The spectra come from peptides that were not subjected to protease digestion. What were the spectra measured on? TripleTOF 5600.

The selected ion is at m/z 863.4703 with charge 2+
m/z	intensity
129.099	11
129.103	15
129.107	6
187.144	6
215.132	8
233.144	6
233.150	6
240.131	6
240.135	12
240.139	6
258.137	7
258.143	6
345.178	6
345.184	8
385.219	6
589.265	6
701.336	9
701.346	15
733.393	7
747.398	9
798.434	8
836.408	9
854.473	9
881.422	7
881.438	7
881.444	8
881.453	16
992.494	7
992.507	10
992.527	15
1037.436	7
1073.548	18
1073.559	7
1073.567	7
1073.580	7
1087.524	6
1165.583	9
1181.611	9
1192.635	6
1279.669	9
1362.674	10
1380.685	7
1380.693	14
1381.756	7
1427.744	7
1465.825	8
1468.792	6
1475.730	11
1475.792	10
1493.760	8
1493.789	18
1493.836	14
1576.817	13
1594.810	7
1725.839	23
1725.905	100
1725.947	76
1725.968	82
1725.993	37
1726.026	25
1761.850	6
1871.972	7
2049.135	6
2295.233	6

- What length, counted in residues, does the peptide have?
  The peptide is 16 residues long.

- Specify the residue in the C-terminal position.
  That is leucine or isoleucine (L/I).

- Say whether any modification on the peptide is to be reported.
  The answer is no.

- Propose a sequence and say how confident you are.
  KESGPTTYKVTSTLTI
Confidence: 99%

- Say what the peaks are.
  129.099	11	n/a
129.103	15	n/a
129.107	6	n/a
187.144	6	n/a
215.132	8	n/a
233.144	6	n/a
233.150	6	y2
240.131	6	n/a
240.135	12	b2-H2O
240.139	6	n/a
258.137	7	n/a
258.143	6	b2
345.178	6	b3
345.184	8	n/a
385.219	6	n/a
589.265	6	n/a
701.336	9	n/a
701.346	15	b7
733.393	7	n/a
747.398	9	b14 2+
798.434	8	n/a
836.408	9	n/a
854.473	9	p-H2O 2+
881.422	7	n/a
881.438	7	n/a
881.444	8	n/a
881.453	16	n/a
992.494	7	n/a
992.507	10	b9
992.527	15	n/a
1037.436	7	n/a
1073.548	18	n/a
1073.559	7	b10-H2O
1073.567	7	n/a
1073.580	7	n/a
1087.524	6	n/a
1165.583	9	n/a
1181.611	9	n/a
1192.635	6	b11
1279.669	9	b12
1362.674	10	b13-H2O
1380.685	7	n/a
1380.693	14	b13
1381.756	7	y13
1427.744	7	n/a
1465.825	8	n/a
1468.792	6	y14
1475.730	11	n/a
1475.792	10	b14-H2O
1493.760	8	n/a
1493.789	18	b14
1493.836	14	n/a
1576.817	13	b15-H2O
1594.810	7	n/a
1725.839	23	n/a
1725.905	100	n/a
1725.947	76	n/a
1725.968	82	n/a
1725.993	37	n/a
1726.026	25	n/a
1761.850	6	n/a
1871.972	7	n/a
2049.135	6	n/a
2295.233	6	n/a

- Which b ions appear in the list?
  b2, b3, b7, b9, b11, b12, b13 and b14.

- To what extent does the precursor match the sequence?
  The computed m/z is 863.4671; the error is therefore +3.7 ppm.